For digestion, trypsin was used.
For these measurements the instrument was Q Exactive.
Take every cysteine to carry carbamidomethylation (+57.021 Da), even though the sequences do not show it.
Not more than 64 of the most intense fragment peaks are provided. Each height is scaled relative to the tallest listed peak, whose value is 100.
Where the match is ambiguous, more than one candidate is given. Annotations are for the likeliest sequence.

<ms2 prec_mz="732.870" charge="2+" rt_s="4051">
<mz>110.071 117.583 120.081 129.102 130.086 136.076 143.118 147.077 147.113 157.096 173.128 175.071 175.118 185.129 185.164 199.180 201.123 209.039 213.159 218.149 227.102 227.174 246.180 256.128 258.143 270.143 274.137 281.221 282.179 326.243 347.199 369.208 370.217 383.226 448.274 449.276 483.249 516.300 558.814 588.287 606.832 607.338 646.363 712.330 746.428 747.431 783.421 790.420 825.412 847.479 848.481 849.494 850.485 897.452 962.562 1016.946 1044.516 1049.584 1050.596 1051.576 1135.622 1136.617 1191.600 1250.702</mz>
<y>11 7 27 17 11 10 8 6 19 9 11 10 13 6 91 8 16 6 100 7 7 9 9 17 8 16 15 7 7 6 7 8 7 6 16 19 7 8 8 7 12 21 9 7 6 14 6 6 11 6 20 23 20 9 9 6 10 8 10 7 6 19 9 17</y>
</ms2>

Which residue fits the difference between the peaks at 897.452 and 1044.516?
The spacing comes out at 147.064. That corresponds to phenylalanine (F), residue mass 147.068.

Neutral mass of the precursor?
The m/z less the proton mass (1.00728), all multiplied by 2, is 1463.725 Da.

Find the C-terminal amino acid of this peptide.
That is arginine (R).

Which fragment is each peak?
| m/z | ion |
|---|---|
| 110.07 | imm(H) |
| 120.08 | imm(F) |
| 147.08 | a2 |
| 175.07 | b2 |
| 175.12 | y1 |
| 256.13 | b3-H2O |
| 274.14 | b3 |
| 347.20 | y3 |
| 646.36 | y5 |
| 783.42 | y6 |
| 897.45 | y7 |
| 1044.52 | y8 |
| 1191.60 | y9 |

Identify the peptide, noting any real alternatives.
SSVFFNHWLTAR
P(correct): 0.99

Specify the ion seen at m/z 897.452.
m/z 897.452 is identified as y7, representing the last 7 residues (NHWLTAR), charge 1+.

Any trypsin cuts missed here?
Missed sites: 0.

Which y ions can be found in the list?
y1, y3, y5, y6, y7, y8 and y9.